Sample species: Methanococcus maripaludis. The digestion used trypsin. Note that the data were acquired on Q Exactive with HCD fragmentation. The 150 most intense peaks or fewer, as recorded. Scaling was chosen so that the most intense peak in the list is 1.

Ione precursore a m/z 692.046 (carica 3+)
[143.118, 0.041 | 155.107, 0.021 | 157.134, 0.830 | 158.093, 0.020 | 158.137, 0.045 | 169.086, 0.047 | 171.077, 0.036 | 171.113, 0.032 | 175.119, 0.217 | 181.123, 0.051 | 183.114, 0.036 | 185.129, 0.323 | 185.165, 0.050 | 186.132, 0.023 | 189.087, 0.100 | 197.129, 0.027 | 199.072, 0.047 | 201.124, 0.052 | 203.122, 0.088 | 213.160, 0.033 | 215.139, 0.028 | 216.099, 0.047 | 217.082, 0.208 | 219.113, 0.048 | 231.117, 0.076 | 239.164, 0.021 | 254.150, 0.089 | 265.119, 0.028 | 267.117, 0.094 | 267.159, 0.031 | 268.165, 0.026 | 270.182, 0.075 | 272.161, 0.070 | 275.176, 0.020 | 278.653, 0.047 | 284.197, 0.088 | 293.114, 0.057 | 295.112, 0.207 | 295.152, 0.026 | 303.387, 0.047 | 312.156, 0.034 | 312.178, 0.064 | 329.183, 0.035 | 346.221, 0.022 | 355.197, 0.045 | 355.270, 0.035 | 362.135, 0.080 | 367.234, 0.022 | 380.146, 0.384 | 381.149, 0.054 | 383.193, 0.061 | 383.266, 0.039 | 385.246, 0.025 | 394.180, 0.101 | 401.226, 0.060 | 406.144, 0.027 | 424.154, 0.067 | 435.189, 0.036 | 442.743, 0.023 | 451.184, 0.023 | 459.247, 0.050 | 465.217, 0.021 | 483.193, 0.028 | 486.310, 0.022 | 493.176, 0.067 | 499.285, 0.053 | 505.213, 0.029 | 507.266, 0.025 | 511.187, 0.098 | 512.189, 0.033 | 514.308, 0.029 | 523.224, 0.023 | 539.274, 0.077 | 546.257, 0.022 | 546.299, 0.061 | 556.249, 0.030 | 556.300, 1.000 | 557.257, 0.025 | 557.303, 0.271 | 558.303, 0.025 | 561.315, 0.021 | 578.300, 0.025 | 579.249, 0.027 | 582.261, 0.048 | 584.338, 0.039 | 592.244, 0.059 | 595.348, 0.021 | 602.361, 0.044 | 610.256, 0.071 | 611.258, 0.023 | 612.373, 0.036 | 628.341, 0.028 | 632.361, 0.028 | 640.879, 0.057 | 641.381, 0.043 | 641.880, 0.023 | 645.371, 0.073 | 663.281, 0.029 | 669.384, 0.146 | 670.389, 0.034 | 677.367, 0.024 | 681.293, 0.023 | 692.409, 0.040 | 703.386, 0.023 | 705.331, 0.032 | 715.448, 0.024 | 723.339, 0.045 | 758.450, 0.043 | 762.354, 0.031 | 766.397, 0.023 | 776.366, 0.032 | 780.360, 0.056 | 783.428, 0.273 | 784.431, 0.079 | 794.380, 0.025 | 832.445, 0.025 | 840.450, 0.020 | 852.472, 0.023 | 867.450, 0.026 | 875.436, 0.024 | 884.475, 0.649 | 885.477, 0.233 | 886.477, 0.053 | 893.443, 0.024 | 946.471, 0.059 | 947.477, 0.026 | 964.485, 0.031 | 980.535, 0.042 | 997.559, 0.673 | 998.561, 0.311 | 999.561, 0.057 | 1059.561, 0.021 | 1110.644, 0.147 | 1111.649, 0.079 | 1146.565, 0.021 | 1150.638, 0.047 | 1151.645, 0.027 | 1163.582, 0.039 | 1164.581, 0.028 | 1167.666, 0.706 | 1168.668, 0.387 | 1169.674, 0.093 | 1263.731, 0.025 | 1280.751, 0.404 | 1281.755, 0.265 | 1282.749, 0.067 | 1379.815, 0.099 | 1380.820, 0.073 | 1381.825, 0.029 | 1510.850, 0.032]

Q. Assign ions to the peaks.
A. 143.118 -> internal LG-CO; 157.134 -> a2; 158.093 -> y1-NH3; 158.137 -> a2 iso1; 171.113 -> internal LG; 175.119 -> y1; 183.114 -> internal LS-H2O; 185.129 -> b2; 185.165 -> internal VL-CO; 186.132 -> b2 iso1; 189.087 -> internal SE-CO; 197.129 -> internal IT-H2O; 199.072 -> internal SE-H2O; 201.124 -> internal LS; 203.122 -> internal MV-CO; 213.160 -> internal VL; 215.139 -> internal IT; 216.099 -> internal TN; 217.082 -> internal SE; 231.117 -> internal MV; 254.150 -> b3-H2O; 265.119 -> internal EY-CO; 267.117 -> internal YM-CO; 270.182 -> internal VLG; 272.161 -> b3; 278.653 -> y4++; 284.197 -> internal LGI; 293.114 -> internal EY; 295.112 -> internal YM; 295.152 -> y2-NH3; 312.178 -> y2; 329.183 -> internal ITN; 362.135 -> internal SEY-H2O; 380.146 -> internal SEY; 381.149 -> internal SEY iso1; 383.193 -> b4-H2O; 383.266 -> internal VLGI; 385.246 -> internal GIIT; 394.180 -> internal YMV; 401.226 -> internal MVLG; 406.144 -> internal EYM-H2O; 424.154 -> internal EYM; 442.743 -> y7++; 459.247 -> y3; 499.285 -> y8++; 507.266 -> internal YMVL; 511.187 -> internal SEYM; 512.189 -> internal SEYM iso1; 523.224 -> internal EYMV; 539.274 -> y4-NH3; 546.257 -> b5-H2O; 556.300 -> y4; 557.303 -> y4 iso1; 558.303 -> y4 iso2; 584.338 -> y10++; 632.361 -> y11-NH3++; 640.879 -> y11++; 641.381 -> y11++ iso1; 641.880 -> y11++ iso2; 669.384 -> y5; 670.389 -> y5 iso1; 766.397 -> y6-NH3; 776.366 -> b7-H2O; 783.428 -> y6; 784.431 -> y6 iso1; 794.380 -> b7; 867.450 -> y7-NH3; 884.475 -> y7; 885.477 -> y7 iso1; 886.477 -> y7 iso2; 946.471 -> b9-H2O; 947.477 -> b9-H2O iso1; 964.485 -> b9; 980.535 -> y8-NH3; 997.559 -> y8; 998.561 -> y8 iso1; 999.561 -> y8 iso2; 1059.561 -> b10-H2O; 1110.644 -> y9; 1111.649 -> y9 iso1; 1150.638 -> y10-NH3; 1151.645 -> y10-NH3 iso1; 1167.666 -> y10; 1168.668 -> y10 iso1; 1169.674 -> y10 iso2; 1263.731 -> y11-NH3; 1280.751 -> y11; 1281.755 -> y11 iso1; 1282.749 -> y11 iso2; 1379.815 -> y12; 1380.820 -> y12 iso1; 1381.825 -> y12 iso2; 1510.850 -> y13

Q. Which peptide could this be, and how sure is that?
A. {"ALSEYMVLGIITNIPFHR": 0.99}

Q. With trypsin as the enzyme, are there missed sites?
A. Missed cleavages: none.

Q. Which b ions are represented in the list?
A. b2, b3, b7 and b9.